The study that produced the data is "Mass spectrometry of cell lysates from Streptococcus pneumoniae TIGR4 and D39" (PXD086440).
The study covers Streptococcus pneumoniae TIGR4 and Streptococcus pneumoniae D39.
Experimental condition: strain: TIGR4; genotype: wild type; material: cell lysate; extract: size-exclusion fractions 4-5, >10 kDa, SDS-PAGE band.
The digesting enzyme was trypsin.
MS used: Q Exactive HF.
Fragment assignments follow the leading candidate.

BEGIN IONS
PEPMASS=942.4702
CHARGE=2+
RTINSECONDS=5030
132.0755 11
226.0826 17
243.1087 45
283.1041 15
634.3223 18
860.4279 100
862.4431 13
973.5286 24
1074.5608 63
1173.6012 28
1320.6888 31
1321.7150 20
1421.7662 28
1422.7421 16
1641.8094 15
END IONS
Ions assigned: y5 = 634.3223, y7 = 860.4279, y8 = 973.5286, y9 = 1074.5608, y11 = 1320.6888, y12 = 1421.7662, y14 = 1641.8094, b2 = 243.1087, b2-NH3 = 226.0826, b3-NH3 = 283.1041
First choice: NQGYTFVTIPEMLNTR
Match confidence: fairly high
Could also be: -
PTMs: none
Calculated monoisotopic mass: 1882.9247 Da
Precursor mass error: +0.6 ppm
Share of listed intensity explained: 80%
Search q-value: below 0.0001
Source protein: Peptidoglycan-N-acetylglucosamine deacetylase (pgdA, Q8DP63)
Residues: 436-451